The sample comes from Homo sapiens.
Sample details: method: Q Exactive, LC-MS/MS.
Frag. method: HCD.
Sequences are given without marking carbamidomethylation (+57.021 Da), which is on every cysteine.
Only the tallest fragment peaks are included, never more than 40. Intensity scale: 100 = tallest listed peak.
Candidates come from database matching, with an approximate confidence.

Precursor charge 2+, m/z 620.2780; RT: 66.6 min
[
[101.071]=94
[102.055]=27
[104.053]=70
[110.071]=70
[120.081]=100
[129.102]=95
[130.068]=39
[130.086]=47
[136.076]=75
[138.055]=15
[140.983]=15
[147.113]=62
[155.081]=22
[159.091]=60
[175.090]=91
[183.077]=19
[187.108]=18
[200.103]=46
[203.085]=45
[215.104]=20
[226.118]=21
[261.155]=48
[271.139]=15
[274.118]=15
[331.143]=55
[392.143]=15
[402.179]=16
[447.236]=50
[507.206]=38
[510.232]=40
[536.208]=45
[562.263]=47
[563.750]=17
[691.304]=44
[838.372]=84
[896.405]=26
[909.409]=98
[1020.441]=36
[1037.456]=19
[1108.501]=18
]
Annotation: 120.081: imm. F, 909.409: y7, 129.102: y1-H2O, 101.071: imm. Q, 175.090: a2, 838.372: y6, 104.053: imm. M, 147.113: y1, 159.091: imm. W, 331.143: b3, 447.236: y3, 261.155: y2, 130.086: y1-NH3, 562.263: y4, 200.103: internal-AQ, 203.085: b2, 691.304: y5, 510.232: y8-H2O 2+, 1020.441: y8-NH3, 102.055: imm. E, 1108.501: y9, 402.179: b4, 271.139: internal-AQA, 392.143: internal-FED
What it could be:
1) MAQAFEDWNK (almost certain)
Modified residues: none
Formula: C55H78N14O17S
Theoretical neutral mass: 1238.5390 Da
Intensity explained: 73%
Bond coverage: 9 of 9
Precursor neutral mass: 1238.541 Da
Order not fixed by the main ion series: none